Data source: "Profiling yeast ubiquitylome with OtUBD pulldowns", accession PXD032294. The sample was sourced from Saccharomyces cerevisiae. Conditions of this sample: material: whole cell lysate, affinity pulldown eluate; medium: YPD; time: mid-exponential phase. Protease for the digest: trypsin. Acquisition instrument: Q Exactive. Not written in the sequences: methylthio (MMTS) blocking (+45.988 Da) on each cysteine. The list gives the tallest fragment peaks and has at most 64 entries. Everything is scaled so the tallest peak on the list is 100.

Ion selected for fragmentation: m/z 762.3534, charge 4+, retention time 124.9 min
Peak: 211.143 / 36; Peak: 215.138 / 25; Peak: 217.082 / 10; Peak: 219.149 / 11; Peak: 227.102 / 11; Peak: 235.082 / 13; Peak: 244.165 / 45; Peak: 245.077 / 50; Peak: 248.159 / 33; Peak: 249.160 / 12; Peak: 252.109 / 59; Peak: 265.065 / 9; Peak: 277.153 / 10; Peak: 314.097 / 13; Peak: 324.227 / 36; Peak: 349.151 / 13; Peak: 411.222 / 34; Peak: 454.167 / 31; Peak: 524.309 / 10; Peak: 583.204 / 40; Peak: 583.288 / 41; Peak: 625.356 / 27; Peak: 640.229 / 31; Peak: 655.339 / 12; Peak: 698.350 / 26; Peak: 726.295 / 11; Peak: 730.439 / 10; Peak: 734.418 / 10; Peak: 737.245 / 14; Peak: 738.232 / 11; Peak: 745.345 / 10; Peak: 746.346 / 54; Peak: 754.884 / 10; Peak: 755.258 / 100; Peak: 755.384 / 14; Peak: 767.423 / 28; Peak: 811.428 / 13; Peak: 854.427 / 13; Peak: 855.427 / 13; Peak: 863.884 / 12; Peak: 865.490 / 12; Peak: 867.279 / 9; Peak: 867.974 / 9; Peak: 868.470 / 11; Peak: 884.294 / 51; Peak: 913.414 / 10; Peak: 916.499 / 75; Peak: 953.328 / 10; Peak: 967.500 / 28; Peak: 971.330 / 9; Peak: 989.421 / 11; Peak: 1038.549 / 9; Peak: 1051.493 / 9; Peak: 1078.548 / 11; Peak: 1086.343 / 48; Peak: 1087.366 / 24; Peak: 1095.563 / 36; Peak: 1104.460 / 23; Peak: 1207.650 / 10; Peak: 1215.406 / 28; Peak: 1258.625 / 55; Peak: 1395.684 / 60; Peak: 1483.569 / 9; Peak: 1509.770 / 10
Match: NHSDEGDESDEPILLHYQLNDTLYTK
Confidence in the match: 0.99
Modified residues: none
Molecular formula: C131H196N34O50
Share of listed intensity explained: 74%
Cleavages seen: 21 of 25
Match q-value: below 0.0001
Protein match: Prefoldin subunit 3 (PAC10, P48363)
Organism: Saccharomyces cerevisiae
Observed mass: 3045.384 Da
Order not shown by the fragments: N1-H2, S3-D4, N20-D21, T25-K26
Annotated peaks:
Peak: 211.143 / 36 int. PI; Peak: 215.138 / 25 int. TL; Peak: 217.082 / 10 int. ES; Peak: 219.149 / 11 ?; Peak: 227.102 / 11 int. EP; Peak: 235.082 / 13 b2-NH3; Peak: 244.165 / 45 ?; Peak: 245.077 / 50 int. DE; Peak: 248.159 / 33 y2; Peak: 249.160 / 12 int. LY-CO; Peak: 252.109 / 59 b2; Peak: 265.065 / 9 ?; Peak: 277.153 / 10 int. LY; Peak: 314.097 / 13 ?; Peak: 324.227 / 36 int. PIL; Peak: 349.151 / 13 ?; Peak: 411.222 / 34 y3; Peak: 454.167 / 31 b4; Peak: 524.309 / 10 y4; Peak: 583.204 / 40 b5; Peak: 583.288 / 41 ?; Peak: 625.356 / 27 y5; Peak: 640.229 / 31 b6; Peak: 655.339 / 12 ?; Peak: 698.350 / 26 y11²⁺; Peak: 726.295 / 11 ?; Peak: 730.439 / 10 ?; Peak: 734.418 / 10 ?; Peak: 737.245 / 14 b7-H2O; Peak: 738.232 / 11 b7-NH3; Peak: 745.345 / 10 ?; Peak: 746.346 / 54 ?; Peak: 754.884 / 10 y12²⁺; Peak: 755.258 / 100 b7; Peak: 755.384 / 14 y12²⁺+i; Peak: 767.423 / 28 ?; Peak: 811.428 / 13 y13²⁺; Peak: 854.427 / 13 y7; Peak: 855.427 / 13 y7+i; Peak: 863.884 / 12 ?; Peak: 865.490 / 12 ?; Peak: 867.279 / 9 b8-NH3; Peak: 867.974 / 9 y14²⁺; Peak: 868.470 / 11 y14²⁺+i; Peak: 884.294 / 51 b8; Peak: 913.414 / 10 ?; Peak: 916.499 / 75 y15²⁺; Peak: 953.328 / 10 b9-H2O; Peak: 967.500 / 28 y8; Peak: 971.330 / 9 b9; Peak: 989.421 / 11 ?; Peak: 1038.549 / 9 y17²⁺; Peak: 1051.493 / 9 ?; Peak: 1078.548 / 11 y9-NH3; Peak: 1086.343 / 48 b10; Peak: 1087.366 / 24 ?; Peak: 1095.563 / 36 y9; Peak: 1104.460 / 23 ?; Peak: 1207.650 / 10 ?; Peak: 1215.406 / 28 b11; Peak: 1258.625 / 55 y10; Peak: 1395.684 / 60 y11; Peak: 1483.569 / 9 ?; Peak: 1509.770 / 10 ?